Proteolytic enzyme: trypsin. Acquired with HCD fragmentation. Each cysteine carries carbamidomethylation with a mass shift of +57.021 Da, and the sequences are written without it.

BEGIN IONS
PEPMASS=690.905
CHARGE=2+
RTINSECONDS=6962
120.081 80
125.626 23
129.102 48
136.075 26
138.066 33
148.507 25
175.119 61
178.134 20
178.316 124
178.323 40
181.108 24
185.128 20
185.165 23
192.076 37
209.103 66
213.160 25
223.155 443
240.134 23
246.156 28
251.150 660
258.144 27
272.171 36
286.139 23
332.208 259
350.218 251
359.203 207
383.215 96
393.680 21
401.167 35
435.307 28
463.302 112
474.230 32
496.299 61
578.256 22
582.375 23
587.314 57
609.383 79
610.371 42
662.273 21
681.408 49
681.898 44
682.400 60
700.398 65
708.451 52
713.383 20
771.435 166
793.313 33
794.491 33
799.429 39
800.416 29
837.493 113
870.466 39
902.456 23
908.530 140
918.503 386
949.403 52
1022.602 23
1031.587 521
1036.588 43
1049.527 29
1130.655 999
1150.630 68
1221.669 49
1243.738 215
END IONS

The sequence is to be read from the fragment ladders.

The precursor, m/z 690.905 with charge state 2+, has neutral mass 1379.795 Da.

y ions: C-terminus first, starting mass water plus a proton (19.018):
y1 175.119: +156.101 = R
y2 272.171: +97.052 = P
y3 359.203: +87.032 = S
y4 474.230: +115.027 = D
y5 587.314: +113.084 = L/I
y6 700.398: +113.084 = L/I
y7 771.435: +71.037 = A
y8 918.503: +147.068 = F
y9 1031.587: +113.084 = L/I
y10 1130.655: +99.068 = V
y11 1243.738: +113.083 = L/I
Gap between the last y ion and the whole peptide (MH+): 137.06 = H

The b ions, taken from the N-terminus, build up from a proton (1.007):
b2 251.150: +250.143 = a mass that would fit H + L/I
b3 350.218: +99.068 = V
b4 463.302: +113.084 = L/I
b5 610.371: +147.069 = F
b6 681.408: +71.037 = A
b7 794.491: +113.083 = L/I
b9 1022.602: +228.111 = a mass that would fit D + L/I, or E + V, or M + P
Difference between MH+ less water and the last b ion: 340.19 = a gap of unknown composition

This spectrum was matched to HLVIFALLDSPR, which has a computed mass of 1379.793 Da. The masses do not tell L from I, so that choice is not read from the ladders.

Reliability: high, 99%
Assignments: y1 175.119 | y2 272.171 | y3 359.203 | y4 474.230 | y5 587.314 | y6 700.398 | y7 771.435 | y8 918.503 | y9 1031.587 | y10 1130.655 | y11 1243.738 | b2 251.150 | b3 350.218 | b4 463.302 | b5 610.371 | b6 681.408 | b7 794.491 | b9 1022.602 | b3-18 332.208 | a2 223.155 | a4 435.307 | a5 582.375 | precursor-18^2 681.898 | int. AL 185.128 | int. LV-28 185.165 | int. LV 213.160 | F immonium 120.081 | precursor-18^2 isotope 682.400